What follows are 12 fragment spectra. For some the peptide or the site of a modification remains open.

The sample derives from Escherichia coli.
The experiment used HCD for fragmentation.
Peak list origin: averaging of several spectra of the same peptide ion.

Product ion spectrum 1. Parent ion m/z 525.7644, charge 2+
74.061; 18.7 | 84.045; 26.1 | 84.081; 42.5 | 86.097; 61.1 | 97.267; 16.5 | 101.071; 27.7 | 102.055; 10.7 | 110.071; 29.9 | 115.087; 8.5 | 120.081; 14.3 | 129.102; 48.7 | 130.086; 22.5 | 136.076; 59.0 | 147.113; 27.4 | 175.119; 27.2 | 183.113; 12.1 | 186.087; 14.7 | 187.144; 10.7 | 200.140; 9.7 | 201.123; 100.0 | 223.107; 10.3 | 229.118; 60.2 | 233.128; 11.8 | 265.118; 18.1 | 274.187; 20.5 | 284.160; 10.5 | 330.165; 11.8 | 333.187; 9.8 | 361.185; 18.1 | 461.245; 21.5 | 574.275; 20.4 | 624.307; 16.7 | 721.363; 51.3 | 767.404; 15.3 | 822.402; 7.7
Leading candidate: N(deam)LTPYQSAR
Match confidence: 99%
Runners-up: none close
Formula: C45H71N13O16
Calculated monoisotopic mass: 1049.5142 Da
Intensity explained: 58%
Bond coverage: 6 of 8
Source protein: Histidinol-phosphate aminotransferase (hisC, P06986)
Organism: Escherichia coli
Order taken from the database: N1-L2, S7-A8
Ions assigned: y1 at 175.119 | y3 at 333.187 | y4 at 461.245 | y5 at 624.307 | y6 at 721.363 | y6++ at 361.185 | y7 at 822.402 | b2 at 229.118 | b3 at 330.165 | a2 at 201.123 | Imm-T at 74.061 | Imm-Q-NH3 at 84.045 | Imm-L/I at 86.097 | Imm-Q at 101.071 | Imm-Y at 136.076

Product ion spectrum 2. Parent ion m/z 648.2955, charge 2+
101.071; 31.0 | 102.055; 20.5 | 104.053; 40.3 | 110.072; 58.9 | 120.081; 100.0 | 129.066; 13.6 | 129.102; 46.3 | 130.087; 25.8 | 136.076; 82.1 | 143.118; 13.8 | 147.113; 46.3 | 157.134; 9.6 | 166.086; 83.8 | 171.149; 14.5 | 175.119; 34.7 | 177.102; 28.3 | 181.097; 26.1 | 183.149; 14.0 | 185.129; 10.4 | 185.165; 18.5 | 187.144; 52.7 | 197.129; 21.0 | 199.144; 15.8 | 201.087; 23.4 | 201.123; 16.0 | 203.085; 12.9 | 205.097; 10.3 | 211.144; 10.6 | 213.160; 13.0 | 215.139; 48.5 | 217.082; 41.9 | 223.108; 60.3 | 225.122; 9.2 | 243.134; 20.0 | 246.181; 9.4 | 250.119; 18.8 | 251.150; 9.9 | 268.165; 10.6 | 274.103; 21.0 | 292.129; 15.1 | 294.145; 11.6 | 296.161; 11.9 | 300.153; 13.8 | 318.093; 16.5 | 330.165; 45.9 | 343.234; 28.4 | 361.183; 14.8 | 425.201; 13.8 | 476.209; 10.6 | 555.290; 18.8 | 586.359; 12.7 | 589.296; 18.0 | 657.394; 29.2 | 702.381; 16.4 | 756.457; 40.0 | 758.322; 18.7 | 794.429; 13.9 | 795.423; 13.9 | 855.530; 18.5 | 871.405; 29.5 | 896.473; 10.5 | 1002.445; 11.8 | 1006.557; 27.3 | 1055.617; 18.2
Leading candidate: NYGQHSAIMAGF
Match confidence: 90%
Runners-up: none close
Formula: C57H82N16O17S
Calculated monoisotopic mass: 1294.5765 Da
Intensity explained: 34%
Bond coverage: 5 of 11
Source protein: Undecaprenyl-phosphate 4-deoxy-4-formamido-L-arabinose transferase (arnC, P77757)
Organism: Escherichia coli
Order taken from the database: N1-A7
Ions assigned: y1 at 166.086 | y2 at 223.108 | y3 at 294.145 | b7 at 758.322 | b8 at 871.405 | b9 at 1002.445 | y2-H2O at 205.097 | a2 at 250.119 | Imm-Q at 101.071 | Imm-M at 104.053 | Imm-H at 110.072 | Imm-F at 120.081 | Imm-Y at 136.076

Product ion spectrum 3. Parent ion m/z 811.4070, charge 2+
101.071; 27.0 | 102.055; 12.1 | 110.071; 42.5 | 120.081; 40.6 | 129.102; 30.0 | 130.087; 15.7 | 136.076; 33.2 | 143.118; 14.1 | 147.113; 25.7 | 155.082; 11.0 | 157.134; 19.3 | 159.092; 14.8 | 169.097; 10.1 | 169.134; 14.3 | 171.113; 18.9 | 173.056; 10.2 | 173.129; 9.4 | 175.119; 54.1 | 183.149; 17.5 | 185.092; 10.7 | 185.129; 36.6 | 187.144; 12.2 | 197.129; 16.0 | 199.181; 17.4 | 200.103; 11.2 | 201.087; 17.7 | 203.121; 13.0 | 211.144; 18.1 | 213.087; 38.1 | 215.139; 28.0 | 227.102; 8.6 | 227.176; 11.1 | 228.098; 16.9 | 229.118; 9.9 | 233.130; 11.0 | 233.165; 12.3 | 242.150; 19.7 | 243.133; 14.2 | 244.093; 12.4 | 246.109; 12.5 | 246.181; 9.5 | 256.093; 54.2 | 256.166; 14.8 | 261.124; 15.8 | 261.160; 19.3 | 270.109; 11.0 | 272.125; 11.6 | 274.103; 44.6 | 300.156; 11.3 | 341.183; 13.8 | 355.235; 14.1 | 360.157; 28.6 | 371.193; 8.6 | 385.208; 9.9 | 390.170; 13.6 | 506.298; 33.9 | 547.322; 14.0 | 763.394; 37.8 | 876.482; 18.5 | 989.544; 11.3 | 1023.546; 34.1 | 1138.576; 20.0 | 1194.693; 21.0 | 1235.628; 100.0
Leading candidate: N(deam)GTLPDFISETASIR
Match confidence: 99%
Runners-up: none close
Formula: C70H112N18O26
Calculated monoisotopic mass: 1620.7995 Da
Intensity explained: 36%
Bond coverage: 9 of 14
Source protein: Malate synthase A (aceB, P08997)
Organism: Escherichia coli
Order taken from the database: N1-G2, S9-E10, T11-I14
Ions assigned: y1 at 175.119 | y5 at 547.322 | y7 at 763.394 | y8 at 876.482 | y9 at 1023.546 | y10 at 1138.576 | y11 at 1235.628 | b2 at 173.056 | b3 at 274.103 | b3-H2O at 256.093 | a3 at 246.109 | int. PDF at 360.157 | Imm-E at 102.055 | Imm-F at 120.081

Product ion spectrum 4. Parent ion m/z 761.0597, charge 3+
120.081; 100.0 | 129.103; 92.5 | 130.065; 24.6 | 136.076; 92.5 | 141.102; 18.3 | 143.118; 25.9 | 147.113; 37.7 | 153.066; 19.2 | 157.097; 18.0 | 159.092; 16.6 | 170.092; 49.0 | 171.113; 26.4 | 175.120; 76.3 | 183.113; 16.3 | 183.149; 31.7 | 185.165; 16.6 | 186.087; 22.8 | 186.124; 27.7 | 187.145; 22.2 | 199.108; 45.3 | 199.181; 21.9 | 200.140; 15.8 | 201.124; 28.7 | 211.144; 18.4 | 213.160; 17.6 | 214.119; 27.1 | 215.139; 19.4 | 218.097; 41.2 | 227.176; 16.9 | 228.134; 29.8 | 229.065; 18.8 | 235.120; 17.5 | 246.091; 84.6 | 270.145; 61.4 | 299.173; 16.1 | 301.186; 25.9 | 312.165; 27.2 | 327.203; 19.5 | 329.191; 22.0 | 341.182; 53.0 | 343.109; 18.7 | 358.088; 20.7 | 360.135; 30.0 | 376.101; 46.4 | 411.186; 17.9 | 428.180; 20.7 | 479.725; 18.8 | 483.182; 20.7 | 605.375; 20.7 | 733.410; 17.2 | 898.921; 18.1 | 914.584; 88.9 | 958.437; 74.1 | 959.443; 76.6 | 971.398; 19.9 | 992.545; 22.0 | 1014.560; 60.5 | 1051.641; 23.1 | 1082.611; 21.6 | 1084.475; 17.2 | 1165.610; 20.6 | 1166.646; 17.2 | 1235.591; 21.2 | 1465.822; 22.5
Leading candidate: NMLAN(deam)LEQVNATYGPLLHPGK
Match confidence: 35%
Runners-up: NMLANLEQVN(deam)ATYGPLLHPGK [25%]; something unlisted [40%]
Positional isomers that this scan does not fully resolve.
Ions assigned under the best match: y1 at 147.113 | y3 at 301.186 | y10 at 1082.611 | b2 at 246.091 | y1-H2O at 129.103 | y2-H2O at 186.124 | b2-NH3 at 229.065 | a2 at 218.097 | Imm-Y at 136.076

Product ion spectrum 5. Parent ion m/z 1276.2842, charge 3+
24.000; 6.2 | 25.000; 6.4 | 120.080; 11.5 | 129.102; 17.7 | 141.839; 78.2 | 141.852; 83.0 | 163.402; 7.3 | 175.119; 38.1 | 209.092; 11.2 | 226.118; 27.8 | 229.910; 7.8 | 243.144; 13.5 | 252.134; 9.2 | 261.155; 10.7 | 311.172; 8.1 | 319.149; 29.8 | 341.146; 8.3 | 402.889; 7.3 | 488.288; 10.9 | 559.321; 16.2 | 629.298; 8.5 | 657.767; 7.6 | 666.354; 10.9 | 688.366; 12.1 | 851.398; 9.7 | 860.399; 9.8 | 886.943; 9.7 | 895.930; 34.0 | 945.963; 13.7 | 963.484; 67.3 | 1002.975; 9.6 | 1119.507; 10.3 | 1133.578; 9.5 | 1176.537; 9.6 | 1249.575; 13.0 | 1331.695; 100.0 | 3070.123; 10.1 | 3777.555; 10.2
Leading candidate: NKKPVNSWTC(cam)EDFLAVDESFQPTAVGFAEALNNK
Match confidence: 90%
Runners-up: none close
Formula: C170H256N44O55S
Calculated monoisotopic mass: 3825.8308 Da
Intensity explained: 51%
Bond coverage: 11 of 33
Source protein: Acid stress chaperone HdeA (hdeA, P0AES9)
Organism: Escherichia coli
Order taken from the database: N1-K2, K3-L14, V16-D17, E18-Q21, P22-T23, A24-V25, G26-A28, L31-N32, N33-K34
Ions assigned: y2 at 261.155 | y4 at 488.288 | y5 at 559.321 | y6 at 688.366 | y9 at 963.484 | y11 at 1133.578 | y13 at 1331.695 | y13++ at 666.354 | b2 at 243.144 | b14++ at 860.399 | b15++ at 895.930 | b17++ at 1002.975 | y1-H2O at 129.102 | b2-NH3 at 226.118 | b14-H2O++ at 851.398 | b15-H2O++ at 886.943 | int. PVN at 311.172 | Imm-F at 120.080

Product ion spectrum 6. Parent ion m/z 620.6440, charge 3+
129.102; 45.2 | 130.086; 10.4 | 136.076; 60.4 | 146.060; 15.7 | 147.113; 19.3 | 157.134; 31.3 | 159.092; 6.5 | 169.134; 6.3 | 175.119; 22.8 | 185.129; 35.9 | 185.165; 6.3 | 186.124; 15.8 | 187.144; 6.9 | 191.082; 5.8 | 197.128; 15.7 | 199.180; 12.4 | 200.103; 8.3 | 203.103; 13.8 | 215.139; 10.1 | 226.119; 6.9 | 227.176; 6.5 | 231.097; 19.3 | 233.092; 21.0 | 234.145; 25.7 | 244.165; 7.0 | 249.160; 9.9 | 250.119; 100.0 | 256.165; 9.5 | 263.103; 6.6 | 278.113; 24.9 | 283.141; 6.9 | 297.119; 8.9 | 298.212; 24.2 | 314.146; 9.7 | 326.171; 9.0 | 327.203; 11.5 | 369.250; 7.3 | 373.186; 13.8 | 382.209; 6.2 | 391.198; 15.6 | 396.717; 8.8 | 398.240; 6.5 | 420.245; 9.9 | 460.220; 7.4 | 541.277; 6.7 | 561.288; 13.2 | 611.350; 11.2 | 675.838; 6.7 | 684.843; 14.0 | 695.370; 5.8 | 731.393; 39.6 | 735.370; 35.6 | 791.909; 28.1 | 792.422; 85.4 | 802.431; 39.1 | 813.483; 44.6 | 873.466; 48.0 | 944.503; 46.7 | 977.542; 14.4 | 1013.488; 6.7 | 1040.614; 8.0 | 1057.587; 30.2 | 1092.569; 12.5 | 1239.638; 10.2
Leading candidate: NYLTEFDGKPFQSVSK
Match confidence: 99%
Runners-up: none close
Formula: C85H126N20O27
Calculated monoisotopic mass: 1858.9101 Da
Intensity explained: 52%
Bond coverage: 11 of 15
Source protein: Chaperone protein HtpG (htpG, P0A6Z3)
Organism: Escherichia coli
Order taken from the database: N1-Y2, G8-K9, F11-Q12, S13-V14
Ions assigned: y1 at 147.113 | y2 at 234.145 | y4 at 420.245 | y6 at 695.370 | y7 at 792.422 | y7++ at 396.717 | y9 at 977.542 | y10 at 1092.569 | y11 at 1239.638 | y12++ at 684.843 | y13++ at 735.370 | y14++ at 791.909 | b2 at 278.113 | b3 at 391.198 | y1-H2O at 129.102 | y1-NH3 at 130.086 | y12-H2O++ at 675.838 | b3-H2O at 373.186 | a2 at 250.119 | int. GK at 186.124 | int. LT-CO at 187.144 | int. LT-H2O at 197.128 | int. TE-CO at 203.103 | int. LT at 215.139 | int. TE at 231.097 | int. FD at 263.103 | int. PFQS at 460.220 | Imm-Y at 136.076

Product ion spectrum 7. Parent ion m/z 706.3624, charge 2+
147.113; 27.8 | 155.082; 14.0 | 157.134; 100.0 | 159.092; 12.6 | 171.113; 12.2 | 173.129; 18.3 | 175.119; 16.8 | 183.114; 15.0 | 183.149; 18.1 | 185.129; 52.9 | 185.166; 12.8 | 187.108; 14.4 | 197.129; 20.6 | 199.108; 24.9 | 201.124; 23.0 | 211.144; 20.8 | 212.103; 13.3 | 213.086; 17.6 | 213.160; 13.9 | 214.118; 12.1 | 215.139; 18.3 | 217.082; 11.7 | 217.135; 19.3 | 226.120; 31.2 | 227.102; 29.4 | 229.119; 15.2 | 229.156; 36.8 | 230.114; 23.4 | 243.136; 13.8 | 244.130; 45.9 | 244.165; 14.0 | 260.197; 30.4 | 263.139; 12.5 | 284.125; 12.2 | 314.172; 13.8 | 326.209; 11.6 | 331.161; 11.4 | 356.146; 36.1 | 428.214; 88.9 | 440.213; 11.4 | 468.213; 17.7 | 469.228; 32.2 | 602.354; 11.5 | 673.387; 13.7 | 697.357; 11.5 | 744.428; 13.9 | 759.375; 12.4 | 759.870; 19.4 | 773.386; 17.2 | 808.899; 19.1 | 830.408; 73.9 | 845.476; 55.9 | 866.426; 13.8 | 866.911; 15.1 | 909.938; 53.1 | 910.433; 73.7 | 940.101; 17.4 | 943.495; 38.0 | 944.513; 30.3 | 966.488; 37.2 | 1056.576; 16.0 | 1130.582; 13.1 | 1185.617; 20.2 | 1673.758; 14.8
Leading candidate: PEELLGNSSAAAPR
Match confidence: 90%
Runners-up: none close
Formula: C59H98N18O22
Calculated monoisotopic mass: 1410.7103 Da
Intensity explained: 25%
Bond coverage: 6 of 13
Source protein: DNA-binding protein StpA (stpA, P0ACG1)
Organism: Escherichia coli
Order taken from the database: P1-E2, N7-P13
Ions assigned: y1 at 175.119 | y8 at 773.386 | y9 at 830.408 | y10 at 943.495 | y11 at 1056.576 | y12 at 1185.617 | b2 at 227.102 | b3 at 356.146 | b4 at 469.228 | a2 at 199.108 | precursor-H2O++ at 697.357 | int. SAA-H2O at 212.103 | int. AAA at 214.118 | int. SAA at 230.114 | y10 iso1 at 944.513

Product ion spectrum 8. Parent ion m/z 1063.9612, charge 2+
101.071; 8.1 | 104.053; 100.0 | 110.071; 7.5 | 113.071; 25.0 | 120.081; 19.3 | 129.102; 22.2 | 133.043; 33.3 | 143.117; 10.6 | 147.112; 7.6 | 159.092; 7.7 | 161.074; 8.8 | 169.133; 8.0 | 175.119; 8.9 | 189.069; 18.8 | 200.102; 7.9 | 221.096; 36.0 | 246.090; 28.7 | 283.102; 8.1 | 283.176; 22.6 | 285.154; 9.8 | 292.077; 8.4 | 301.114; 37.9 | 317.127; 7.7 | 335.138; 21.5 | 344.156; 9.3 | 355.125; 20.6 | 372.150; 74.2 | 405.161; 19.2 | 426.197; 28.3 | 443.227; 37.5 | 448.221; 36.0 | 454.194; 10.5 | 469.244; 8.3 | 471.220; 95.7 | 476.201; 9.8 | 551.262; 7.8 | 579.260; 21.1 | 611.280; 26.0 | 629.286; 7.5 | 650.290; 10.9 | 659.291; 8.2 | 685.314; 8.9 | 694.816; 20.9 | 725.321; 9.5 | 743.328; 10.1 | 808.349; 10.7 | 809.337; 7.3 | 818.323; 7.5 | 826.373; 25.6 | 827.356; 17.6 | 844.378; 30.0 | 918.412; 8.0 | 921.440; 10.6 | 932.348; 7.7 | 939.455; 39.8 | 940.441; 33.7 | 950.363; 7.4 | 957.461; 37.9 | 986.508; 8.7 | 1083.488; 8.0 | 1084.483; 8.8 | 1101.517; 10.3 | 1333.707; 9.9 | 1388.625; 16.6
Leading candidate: N(deam)GQAVGTNTIGSSEAC(cam)MLGGMA
Match confidence: 99%
Runners-up: none close
Formula: C83H139N25O34S3
Calculated monoisotopic mass: 2125.9078 Da
Intensity explained: 74%
Bond coverage: 13 of 21
Order taken from the database: N1-Q3, G6-T7, G11-S12, S13-A15, M21-A22
Ions assigned: y2 at 221.096 | y4 at 335.138 | y5 at 448.221 | y6 at 579.260 | b3 at 301.114 | b4 at 372.150 | b5 at 471.220 | b7 at 629.286 | b8 at 743.328 | b9 at 844.378 | b10 at 957.461 | b12 at 1101.517 | b15 at 1388.625 | y4-H2O at 317.127 | b3-H2O at 283.102 | b4-NH3 at 355.125 | b5-NH3 at 454.194 | b7-H2O at 611.280 | b8-H2O at 725.321 | b9-H2O at 826.373 | b9-NH3 at 827.356 | b10-H2O at 939.455 | b10-NH3 at 940.441 | b12-NH3 at 1084.483 | a4 at 344.156 | a5 at 443.227 | int. GM-CO at 161.074 | int. GM at 189.069 | int. QA at 200.102 | int. GGM at 246.090 | int. C(cam)M at 292.077 | int. C(cam)ML at 405.161 | int. AC(cam)ML at 476.201 | Imm-Q at 101.071 | Imm-M at 104.053 | Imm-C(cam) at 133.043

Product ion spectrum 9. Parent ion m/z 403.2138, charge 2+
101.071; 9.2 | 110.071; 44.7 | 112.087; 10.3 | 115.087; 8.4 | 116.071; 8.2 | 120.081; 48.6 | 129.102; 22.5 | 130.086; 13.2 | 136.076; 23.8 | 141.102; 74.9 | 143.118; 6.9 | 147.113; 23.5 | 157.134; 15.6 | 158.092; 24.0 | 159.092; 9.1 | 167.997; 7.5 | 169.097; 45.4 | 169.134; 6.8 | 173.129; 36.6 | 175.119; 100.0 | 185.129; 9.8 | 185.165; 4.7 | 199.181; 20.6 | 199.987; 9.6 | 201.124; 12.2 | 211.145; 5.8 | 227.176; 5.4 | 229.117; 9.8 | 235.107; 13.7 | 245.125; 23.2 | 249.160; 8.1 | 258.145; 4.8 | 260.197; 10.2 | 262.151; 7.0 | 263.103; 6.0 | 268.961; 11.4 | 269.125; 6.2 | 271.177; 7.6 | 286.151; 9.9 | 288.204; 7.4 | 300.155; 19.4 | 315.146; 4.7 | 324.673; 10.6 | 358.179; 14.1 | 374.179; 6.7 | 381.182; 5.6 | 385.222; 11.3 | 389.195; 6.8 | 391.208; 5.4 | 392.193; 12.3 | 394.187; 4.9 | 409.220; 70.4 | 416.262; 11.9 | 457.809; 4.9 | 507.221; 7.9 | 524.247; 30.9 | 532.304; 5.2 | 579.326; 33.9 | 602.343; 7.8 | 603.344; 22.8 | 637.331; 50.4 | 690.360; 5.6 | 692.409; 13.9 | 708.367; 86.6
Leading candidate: PALDFSR
Match confidence: 99%
Runners-up: none close
Formula: C36H56N10O11
Calculated monoisotopic mass: 804.4130 Da
Intensity explained: 58%
Bond coverage: 6 of 6
Source protein: D-tagatose-1,6-bisphosphate aldolase subunit GatY (gatY, P0C8J6)
Organism: Escherichia coli
Order taken from the database: none
Ions assigned: y1 at 175.119 | y2 at 262.151 | y3 at 409.220 | y4 at 524.247 | y5 at 637.331 | y6 at 708.367 | b2 at 169.097 | y1-NH3 at 158.092 | y2-NH3 at 245.125 | y3-H2O at 391.208 | y3-NH3 at 392.193 | y4-NH3 at 507.221 | y6-H2O at 690.360 | a2 at 141.102 | int. AL-CO at 157.134 | int. AL at 185.129 | int. LD-CO at 201.124 | int. LD at 229.117 | int. FS at 235.107 | int. DF at 263.103 | int. ALD at 300.155 | Imm-R-NH3 at 112.087 | Imm-F at 120.081

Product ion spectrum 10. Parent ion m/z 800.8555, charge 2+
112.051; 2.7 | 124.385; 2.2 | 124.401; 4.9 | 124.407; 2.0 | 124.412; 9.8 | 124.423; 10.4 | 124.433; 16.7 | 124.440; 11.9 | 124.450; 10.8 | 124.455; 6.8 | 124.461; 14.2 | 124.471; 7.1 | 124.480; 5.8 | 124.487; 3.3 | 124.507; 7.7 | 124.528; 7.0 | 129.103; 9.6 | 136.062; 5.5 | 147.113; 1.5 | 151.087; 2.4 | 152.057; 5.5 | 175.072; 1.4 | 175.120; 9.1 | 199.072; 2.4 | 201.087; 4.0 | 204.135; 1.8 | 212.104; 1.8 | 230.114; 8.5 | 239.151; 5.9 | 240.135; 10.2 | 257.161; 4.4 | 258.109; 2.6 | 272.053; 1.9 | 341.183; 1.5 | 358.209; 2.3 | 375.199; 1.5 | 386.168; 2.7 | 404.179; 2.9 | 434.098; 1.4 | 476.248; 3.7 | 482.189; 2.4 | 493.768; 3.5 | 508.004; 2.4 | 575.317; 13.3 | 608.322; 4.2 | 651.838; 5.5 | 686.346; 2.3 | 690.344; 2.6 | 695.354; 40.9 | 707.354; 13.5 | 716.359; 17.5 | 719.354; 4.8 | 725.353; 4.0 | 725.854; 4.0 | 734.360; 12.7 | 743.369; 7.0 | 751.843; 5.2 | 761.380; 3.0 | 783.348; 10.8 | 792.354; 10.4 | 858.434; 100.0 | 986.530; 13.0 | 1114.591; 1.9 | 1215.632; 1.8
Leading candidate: MS(ph)STQKPADVTAER
Match confidence: 95%
Runners-up: MSS(ph)TQKPADVTAER [5%]
Positional isomers that this scan does not fully resolve.
Formula: C61H106N19O27PS
Calculated monoisotopic mass: 1599.6964 Da
Intensity explained: 35%
Bond coverage: 11 of 13
Source protein: Protein TrbI (trbI, P18006)
Organism: Escherichia coli
Order taken from the database: M1-S2, A12-E13
Ions assigned under the best match: y1 at 175.120 | y3 at 375.199 | y4 at 476.248 | y5 at 575.317 | y6 at 690.344 | y7 at 761.380 | y8 at 858.434 | y9 at 986.530 | y9++ at 493.768 | y10 at 1114.591 | y11 at 1215.632 | y11++ at 608.322 | y12++ at 651.838 | y7-H2O at 743.369 | y13-H3PO4++ at 686.346 | int. TQK at 358.209

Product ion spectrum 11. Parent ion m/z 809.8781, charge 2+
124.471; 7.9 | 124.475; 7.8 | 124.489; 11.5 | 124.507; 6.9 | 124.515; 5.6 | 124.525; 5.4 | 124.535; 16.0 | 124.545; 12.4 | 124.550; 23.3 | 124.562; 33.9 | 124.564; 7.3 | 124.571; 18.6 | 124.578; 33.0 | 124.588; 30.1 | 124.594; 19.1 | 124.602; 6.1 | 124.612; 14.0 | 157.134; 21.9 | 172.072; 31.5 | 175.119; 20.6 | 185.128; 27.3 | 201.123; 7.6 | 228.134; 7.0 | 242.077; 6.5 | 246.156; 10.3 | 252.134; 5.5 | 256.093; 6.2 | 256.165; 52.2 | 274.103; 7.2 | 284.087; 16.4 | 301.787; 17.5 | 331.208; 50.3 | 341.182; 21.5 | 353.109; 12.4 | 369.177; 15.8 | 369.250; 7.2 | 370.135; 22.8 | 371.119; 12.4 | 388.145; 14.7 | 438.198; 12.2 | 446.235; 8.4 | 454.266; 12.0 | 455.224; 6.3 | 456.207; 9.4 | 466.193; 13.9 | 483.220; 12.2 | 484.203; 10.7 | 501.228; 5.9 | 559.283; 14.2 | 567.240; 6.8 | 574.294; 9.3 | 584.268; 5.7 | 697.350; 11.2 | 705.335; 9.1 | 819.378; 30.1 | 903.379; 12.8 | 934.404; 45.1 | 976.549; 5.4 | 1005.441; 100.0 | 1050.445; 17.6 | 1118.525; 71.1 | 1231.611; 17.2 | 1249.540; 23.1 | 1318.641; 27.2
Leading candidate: NGESLLADNMQDGVR
Match confidence: 99%
Runners-up: none close
Formula: C64H107N21O26S
Calculated monoisotopic mass: 1617.7417 Da
Intensity explained: 51%
Bond coverage: 12 of 14
Source protein: Multifunctional conjugation protein TraI (traI, P14565)
Organism: Escherichia coli
Order taken from the database: N1-G2, G13-V14
Ions assigned: y1 at 175.119 | y3 at 331.208 | y4 at 446.235 | y5 at 574.294 | y6 at 705.335 | y7 at 819.378 | y8 at 934.404 | y9 at 1005.441 | y10 at 1118.525 | y11 at 1231.611 | y12 at 1318.641 | b2 at 172.072 | b4 at 388.145 | b5 at 501.228 | b3-NH3 at 284.087 | b4-H2O at 370.135 | b4-NH3 at 371.119 | b5-H2O at 483.220 | b5-NH3 at 484.203 | int. LA-CO at 157.134 | int. LA at 185.128 | int. SL at 201.123 | int. GES-H2O at 256.093 | int. GES at 274.103

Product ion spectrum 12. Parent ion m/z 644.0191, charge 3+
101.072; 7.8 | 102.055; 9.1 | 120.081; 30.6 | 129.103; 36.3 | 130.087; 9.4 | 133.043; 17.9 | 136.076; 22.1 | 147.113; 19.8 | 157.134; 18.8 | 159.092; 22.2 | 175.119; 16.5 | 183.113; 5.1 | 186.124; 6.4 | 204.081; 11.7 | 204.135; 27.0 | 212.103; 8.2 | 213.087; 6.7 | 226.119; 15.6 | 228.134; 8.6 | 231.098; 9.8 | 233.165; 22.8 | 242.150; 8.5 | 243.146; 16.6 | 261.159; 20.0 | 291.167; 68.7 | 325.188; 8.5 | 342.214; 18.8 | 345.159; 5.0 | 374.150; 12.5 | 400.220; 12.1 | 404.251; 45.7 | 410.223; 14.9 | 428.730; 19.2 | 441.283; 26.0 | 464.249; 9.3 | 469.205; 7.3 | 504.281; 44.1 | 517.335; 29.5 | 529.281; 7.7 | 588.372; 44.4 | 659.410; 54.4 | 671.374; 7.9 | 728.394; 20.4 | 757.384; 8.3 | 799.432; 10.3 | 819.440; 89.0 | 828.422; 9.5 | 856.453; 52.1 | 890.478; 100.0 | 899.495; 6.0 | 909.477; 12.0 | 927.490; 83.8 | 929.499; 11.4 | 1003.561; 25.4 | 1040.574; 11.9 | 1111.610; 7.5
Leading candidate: NKVVTEGAGALAC(cam)AALLSGK
Match confidence: 99%
Runners-up: none close
Formula: C82H144N24O27S
Calculated monoisotopic mass: 1929.0353 Da
Intensity explained: 78%
Bond coverage: 17 of 19
Source protein: L-threonine dehydratase catabolic TdcB (tdcB, P0AGF6)
Organism: Escherichia coli
Order taken from the database: N1-K2, T5-E6
Ions assigned: y1 at 147.113 | y2 at 204.135 | y3 at 291.167 | y4 at 404.251 | y5 at 517.335 | y6 at 588.372 | y7 at 659.410 | y8 at 819.440 | y8++ at 410.223 | y9 at 890.478 | y10 at 1003.561 | b2 at 243.146 | b3 at 342.214 | b4 at 441.283 | b6 at 671.374 | b7 at 728.394 | b8 at 799.432 | b8++ at 400.220 | b9 at 856.453 | b9++ at 428.730 | b10 at 927.490 | b10++ at 464.249 | b11 at 1040.574 | b12 at 1111.610 | y1-H2O at 129.103 | y1-NH3 at 130.087 | y2-H2O at 186.124 | y19-H2O++ at 899.495 | b2-NH3 at 226.119 | b3-NH3 at 325.188 | b10-H2O at 909.477 | int. TE-H2O at 213.087 | int. TE at 231.098 | int. GAL at 242.150 | int. LAC(cam) at 345.159 | int. AC(cam)AA at 374.150 | Imm-E at 102.055 | Imm-C(cam) at 133.043